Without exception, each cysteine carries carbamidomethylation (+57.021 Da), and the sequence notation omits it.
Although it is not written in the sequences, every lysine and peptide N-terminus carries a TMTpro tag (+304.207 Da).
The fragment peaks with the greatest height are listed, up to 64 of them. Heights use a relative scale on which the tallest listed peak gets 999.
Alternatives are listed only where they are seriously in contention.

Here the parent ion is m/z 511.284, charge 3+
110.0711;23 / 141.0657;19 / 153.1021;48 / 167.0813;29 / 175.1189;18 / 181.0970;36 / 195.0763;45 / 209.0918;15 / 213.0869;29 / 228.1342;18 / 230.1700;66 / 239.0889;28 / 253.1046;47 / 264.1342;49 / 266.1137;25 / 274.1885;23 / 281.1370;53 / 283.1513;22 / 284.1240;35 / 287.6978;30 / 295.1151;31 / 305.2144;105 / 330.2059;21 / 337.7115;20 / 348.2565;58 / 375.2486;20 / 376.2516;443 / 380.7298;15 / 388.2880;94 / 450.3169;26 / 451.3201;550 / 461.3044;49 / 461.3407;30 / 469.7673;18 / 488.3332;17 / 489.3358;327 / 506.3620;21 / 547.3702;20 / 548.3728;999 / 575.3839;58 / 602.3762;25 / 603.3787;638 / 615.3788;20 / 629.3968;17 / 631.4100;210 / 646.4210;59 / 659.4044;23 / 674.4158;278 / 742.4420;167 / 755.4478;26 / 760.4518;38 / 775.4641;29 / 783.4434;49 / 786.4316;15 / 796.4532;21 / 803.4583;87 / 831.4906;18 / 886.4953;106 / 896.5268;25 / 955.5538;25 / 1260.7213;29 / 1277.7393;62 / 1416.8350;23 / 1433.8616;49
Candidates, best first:
  ALNAET(+79.97)PK (99%)
Molecular formula: C52[13C]14H113N12[15N]4O22P
Backbone bonds with an ion: 7 of 7
Protein's organism: Mus musculus
Stretches of unproven order: none
Ion assignments: 228.1342 (int LN); 305.2144 (cleaved tag); 348.2565 (a1); 376.2516 (b1); 380.7298 (y4-H3PO4^2); 451.3201 (y1); 461.3407 (a2); 489.3358 (b2); 548.3728 (y2); 575.3839 (a3); 603.3787 (b3); 631.4100 (y3-H3PO4); 646.4210 (a4); 674.4158 (b4); 760.4518 (y4-H3PO4); 775.4641 (a5); 786.4316 (b5-NH3); 803.4583 (b5); 831.4906 (y5-H3PO4); 886.4953 (b6-H3PO4)

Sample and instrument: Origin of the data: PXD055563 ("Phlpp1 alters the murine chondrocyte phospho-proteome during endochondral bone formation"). Sampled organism(s): Mus musculus. Digestion of the proteins employed trypsin. Data were collected on Orbitrap Fusion Lumos.